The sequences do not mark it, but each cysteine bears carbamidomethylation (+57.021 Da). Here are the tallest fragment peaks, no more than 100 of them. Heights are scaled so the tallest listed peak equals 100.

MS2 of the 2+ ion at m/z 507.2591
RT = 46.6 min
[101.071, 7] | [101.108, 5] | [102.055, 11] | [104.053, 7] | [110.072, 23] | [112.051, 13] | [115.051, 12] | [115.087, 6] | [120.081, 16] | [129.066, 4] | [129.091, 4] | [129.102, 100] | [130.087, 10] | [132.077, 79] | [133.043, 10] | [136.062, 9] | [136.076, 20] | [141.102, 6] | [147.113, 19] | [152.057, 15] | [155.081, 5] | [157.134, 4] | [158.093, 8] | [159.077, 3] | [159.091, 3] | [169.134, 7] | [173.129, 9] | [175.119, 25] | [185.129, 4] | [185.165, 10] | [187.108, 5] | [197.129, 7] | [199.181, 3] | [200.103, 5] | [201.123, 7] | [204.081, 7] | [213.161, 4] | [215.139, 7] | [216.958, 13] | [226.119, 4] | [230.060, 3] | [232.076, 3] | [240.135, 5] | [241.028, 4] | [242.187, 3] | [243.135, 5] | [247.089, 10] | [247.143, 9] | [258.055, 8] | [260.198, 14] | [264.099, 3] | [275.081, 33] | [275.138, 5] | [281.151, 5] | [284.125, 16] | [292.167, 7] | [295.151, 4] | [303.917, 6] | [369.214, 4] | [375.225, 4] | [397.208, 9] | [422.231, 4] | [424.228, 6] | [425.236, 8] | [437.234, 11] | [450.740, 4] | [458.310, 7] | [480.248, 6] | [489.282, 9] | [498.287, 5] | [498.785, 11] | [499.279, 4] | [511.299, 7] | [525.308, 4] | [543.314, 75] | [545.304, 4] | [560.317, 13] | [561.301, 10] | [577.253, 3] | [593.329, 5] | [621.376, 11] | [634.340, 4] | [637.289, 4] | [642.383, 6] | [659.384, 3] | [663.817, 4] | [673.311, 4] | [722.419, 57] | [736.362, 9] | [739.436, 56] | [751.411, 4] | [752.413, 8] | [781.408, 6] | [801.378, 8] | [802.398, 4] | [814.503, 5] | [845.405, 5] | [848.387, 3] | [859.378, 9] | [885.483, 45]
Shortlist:
  NCPVPADLK - 99%
Modifications: only the fixed ones
Formula: C43H72N12O14S
Calculated mass: 1012.5012 Da
Error: +2.4 ppm
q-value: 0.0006
Protein: Syncollin (Sycn, Q8VCK7)
Species: Mus musculus
Measured neutral mass: 1012.504 Da
Termini: one end was not made by the enzyme
Residues whose order the peaks leave open: N1-C2, P5-A6
Labelled peaks:
y1-H2O: 129.102
y5: 543.314
y7: 739.436
b2: 275.081
y1: 147.113
internal-PAD: 284.125
y2: 260.198
immonium C(cam): 133.043
y1-NH3: 130.087
a2: 247.089
internal-PADL: 397.208
b2-NH3: 258.055
internal-PVPAD: 480.248
y6: 642.383
immonium K: 101.108
internal-PVPADL: 593.329
y3: 375.225
y5-H2O: 525.308
y2-H2O: 242.187

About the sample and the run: The sample under study is from Mus musculus. Experimental condition: genotype: wild type; health: healthy. Proteolysis: trypsin. The mass spectrometer used was Q Exactive HF-X, with HCD as the fragmentation method.